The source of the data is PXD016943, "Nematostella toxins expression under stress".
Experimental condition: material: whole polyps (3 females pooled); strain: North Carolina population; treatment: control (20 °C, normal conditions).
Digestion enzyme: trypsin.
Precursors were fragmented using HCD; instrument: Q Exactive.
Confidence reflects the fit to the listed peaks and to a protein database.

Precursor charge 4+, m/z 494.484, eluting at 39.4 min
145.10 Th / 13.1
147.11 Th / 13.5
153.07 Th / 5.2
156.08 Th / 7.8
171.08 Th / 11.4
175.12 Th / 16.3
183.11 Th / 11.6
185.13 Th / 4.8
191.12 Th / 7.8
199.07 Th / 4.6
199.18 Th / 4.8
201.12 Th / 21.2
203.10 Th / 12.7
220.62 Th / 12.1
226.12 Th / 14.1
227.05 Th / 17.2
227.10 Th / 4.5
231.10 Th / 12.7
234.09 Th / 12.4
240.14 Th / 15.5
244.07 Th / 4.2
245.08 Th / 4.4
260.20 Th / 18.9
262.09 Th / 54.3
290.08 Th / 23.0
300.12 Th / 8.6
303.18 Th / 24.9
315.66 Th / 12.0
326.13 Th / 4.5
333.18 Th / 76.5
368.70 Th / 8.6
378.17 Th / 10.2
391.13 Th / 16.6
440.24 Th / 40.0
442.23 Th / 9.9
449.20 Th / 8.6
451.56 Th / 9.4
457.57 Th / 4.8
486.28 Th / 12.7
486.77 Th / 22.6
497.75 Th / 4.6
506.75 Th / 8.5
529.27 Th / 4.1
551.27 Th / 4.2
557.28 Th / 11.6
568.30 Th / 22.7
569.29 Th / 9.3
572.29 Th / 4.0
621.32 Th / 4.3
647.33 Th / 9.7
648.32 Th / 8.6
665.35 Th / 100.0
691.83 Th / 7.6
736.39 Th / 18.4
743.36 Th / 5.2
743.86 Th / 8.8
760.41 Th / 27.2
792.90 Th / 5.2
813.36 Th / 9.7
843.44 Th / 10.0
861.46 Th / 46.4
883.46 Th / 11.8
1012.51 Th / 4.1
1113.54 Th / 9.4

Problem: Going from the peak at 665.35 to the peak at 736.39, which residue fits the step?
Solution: The spacing of 71.04 matches alanine (A), whose residue mass is 71.04.

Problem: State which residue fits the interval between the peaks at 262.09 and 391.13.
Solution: Here the gap is 129.04, a match for glutamate (E) with its residue mass of 129.04.

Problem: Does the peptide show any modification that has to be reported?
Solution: Yes, the peptide has carbamidomethylation on C2.

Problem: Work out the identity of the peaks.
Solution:
175.12: y1 +R
303.18: y2 +Q
440.24: y3 +H
220.62: y3++
568.30: y4 +Q
665.35: y5 +P
333.18: y5++
736.39: y6 +A
368.70: y6++
883.46: y7 +F
442.23: y7++
506.75: y8++ +E
1113.54: y9 +T
557.28: y9++
621.32: y10++ +K
457.57: y11+++ +E
743.36: y12++ +D
792.90: y13++ +V
262.09: b2 +TC(cam)
391.13: b3 +E
551.27: y4-NH3
648.32: y5-NH3
497.75: y8-H2O++
244.07: b2-H2O
234.09: a2
203.10: internal TE-CO
226.12: internal PQ
231.10: internal TE
245.08: internal DE
290.08: internal C(cam)E
378.17: internal TEF
449.20: internal TEFA
743.86: y12++ 13C

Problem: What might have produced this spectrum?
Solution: TC(cam)EVDEKTEFAPQHQR (99%)
Another precursor seems to contribute: KTIEEELK (2+, m/z 495.28): y1 147.11, y2 260.20, y5 647.33, y6 760.41, b7 843.44, y7 861.46